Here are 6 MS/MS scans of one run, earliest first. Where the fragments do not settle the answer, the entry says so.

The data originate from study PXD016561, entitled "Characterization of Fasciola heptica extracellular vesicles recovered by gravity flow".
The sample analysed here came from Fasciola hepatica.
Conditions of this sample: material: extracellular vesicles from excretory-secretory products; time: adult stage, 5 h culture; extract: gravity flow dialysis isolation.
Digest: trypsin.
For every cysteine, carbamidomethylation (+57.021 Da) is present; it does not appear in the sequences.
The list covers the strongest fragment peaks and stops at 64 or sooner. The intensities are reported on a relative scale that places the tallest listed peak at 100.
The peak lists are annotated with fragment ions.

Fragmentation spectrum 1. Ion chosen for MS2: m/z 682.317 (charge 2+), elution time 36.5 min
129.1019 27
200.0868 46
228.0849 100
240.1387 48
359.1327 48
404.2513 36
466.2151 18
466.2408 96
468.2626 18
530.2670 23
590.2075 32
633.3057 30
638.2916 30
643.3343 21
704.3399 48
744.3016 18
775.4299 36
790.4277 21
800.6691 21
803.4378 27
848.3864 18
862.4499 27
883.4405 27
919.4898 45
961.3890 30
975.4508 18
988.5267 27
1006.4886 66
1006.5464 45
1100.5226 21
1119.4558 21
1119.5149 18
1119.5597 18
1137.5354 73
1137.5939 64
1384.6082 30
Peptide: unidentified

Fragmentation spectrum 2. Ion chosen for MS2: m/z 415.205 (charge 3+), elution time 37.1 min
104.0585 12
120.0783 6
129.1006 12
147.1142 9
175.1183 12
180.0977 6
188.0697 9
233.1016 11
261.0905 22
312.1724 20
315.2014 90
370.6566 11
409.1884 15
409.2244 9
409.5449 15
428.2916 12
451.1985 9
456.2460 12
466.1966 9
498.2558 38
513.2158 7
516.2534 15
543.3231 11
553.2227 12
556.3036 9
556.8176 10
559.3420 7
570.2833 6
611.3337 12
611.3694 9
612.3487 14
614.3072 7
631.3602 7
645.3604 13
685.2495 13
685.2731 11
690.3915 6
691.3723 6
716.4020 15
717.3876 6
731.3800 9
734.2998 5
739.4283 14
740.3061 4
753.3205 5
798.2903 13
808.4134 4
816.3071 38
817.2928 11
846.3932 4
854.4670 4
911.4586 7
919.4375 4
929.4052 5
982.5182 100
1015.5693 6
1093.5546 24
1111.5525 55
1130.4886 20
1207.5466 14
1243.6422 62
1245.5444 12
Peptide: not identified

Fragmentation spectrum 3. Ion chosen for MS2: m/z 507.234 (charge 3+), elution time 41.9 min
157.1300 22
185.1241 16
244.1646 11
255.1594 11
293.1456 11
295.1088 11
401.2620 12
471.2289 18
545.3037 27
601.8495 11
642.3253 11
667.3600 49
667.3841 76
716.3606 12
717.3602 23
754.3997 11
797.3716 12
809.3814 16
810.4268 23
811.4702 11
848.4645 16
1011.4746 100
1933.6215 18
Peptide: unassigned

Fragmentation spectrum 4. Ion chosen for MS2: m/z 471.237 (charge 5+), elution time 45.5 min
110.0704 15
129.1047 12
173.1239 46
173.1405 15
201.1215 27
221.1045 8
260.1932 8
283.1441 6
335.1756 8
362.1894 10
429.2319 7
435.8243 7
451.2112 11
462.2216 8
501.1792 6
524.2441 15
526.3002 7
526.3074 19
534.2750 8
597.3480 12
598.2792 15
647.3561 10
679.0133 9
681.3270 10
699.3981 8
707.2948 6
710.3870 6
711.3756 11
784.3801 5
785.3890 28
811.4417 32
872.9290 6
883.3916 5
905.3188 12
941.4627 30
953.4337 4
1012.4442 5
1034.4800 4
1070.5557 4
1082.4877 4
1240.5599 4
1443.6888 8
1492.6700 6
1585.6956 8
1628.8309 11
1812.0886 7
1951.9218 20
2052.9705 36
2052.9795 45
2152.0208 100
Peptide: no reliable match

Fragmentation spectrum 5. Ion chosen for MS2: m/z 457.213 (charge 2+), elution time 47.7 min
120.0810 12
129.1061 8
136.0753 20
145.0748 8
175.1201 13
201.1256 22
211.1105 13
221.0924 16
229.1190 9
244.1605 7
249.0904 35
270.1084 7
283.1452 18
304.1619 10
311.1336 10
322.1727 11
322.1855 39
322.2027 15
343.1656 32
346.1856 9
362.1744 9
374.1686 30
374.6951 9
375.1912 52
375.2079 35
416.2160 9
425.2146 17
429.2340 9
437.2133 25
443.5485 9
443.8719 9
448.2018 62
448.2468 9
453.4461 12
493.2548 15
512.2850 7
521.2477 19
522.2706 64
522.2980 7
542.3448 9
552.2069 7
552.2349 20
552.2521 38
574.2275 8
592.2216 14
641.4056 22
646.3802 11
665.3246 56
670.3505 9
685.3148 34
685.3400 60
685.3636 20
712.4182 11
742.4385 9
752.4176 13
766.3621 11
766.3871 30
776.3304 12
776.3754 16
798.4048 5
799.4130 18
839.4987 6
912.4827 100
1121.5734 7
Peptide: unknown

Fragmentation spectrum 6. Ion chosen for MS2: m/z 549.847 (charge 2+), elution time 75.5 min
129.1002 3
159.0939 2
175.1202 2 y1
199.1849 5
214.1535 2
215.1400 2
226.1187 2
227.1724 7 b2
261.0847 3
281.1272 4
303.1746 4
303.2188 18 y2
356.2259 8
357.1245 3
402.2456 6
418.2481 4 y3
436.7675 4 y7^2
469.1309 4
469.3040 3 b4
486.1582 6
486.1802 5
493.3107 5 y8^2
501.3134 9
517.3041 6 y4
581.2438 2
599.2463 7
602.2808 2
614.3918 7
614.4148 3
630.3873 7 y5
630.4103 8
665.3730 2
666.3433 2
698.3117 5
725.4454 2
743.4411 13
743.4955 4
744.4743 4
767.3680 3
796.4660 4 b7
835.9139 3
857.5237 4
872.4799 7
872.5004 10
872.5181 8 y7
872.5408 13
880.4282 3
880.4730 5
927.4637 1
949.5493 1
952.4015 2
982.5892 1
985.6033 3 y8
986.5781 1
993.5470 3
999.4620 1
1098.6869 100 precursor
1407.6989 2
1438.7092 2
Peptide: LLEILVDKR
Estimated probability: 0.95
Matched intensity: 47%; Source protein: Ribosomal-protein-alanine acetyltransferase (D915_007348, A0A2H1C3S5)